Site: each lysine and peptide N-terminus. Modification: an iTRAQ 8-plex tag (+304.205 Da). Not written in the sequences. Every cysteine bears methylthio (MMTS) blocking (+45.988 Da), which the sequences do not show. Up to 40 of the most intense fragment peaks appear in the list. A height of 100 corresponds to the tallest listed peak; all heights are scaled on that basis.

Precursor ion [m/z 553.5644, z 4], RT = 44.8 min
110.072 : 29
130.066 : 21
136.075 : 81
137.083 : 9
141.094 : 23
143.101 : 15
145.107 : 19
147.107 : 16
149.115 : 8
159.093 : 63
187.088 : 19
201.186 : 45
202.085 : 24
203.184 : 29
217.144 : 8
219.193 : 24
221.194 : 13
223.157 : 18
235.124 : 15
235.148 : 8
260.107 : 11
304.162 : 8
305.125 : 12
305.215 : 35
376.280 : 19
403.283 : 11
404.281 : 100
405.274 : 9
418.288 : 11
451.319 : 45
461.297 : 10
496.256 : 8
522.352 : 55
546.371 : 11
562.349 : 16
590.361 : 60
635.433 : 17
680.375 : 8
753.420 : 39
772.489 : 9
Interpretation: VWYVSNIDGTHIAK
How sure: 99%
Alternative assignments: none found
Modifications: only the fixed ones
Elemental formula: C88[13C]14H159N25[15N]2O27
Theoretical neutral mass: 2210.2309 Da
Error: -1.1 ppm
Protein match: Glucose-6-phosphate isomerase (GPI, P06744)
Observed mass: 2210.228 Da
Assignments:
110.072 : 29 immonium H
130.066 : 21 unassigned
136.075 : 81 immonium Y
137.083 : 9 unassigned
141.094 : 23 unassigned
143.101 : 15 unassigned
145.107 : 19 unassigned
147.107 : 16 unassigned
149.115 : 8 unassigned
159.093 : 63 immonium W
187.088 : 19 unassigned
201.186 : 45 unassigned
202.085 : 24 unassigned
203.184 : 29 unassigned
217.144 : 8 unassigned
219.193 : 24 unassigned
221.194 : 13 unassigned
223.157 : 18 unassigned
235.124 : 15 unassigned
235.148 : 8 unassigned
260.107 : 11 unassigned
304.162 : 8 unassigned
305.125 : 12 unassigned
305.215 : 35 unassigned
376.280 : 19 a1
403.283 : 11 unassigned
404.281 : 100 b1
405.274 : 9 unassigned
418.288 : 11 unassigned
451.319 : 45 y1
461.297 : 10 unassigned
496.256 : 8 unassigned
522.352 : 55 y2
546.371 : 11 unassigned
562.349 : 16 unassigned
590.361 : 60 b2
635.433 : 17 y3
680.375 : 8 y10^2
753.420 : 39 b3
772.489 : 9 y4

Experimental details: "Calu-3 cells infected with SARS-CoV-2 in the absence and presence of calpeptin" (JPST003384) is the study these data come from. Species of origin: Homo sapiens. Conditions of this sample: strain: Calu-3; material: cells. Cleavage enzyme: trypsin. Spectra were acquired on TripleTOF 5600.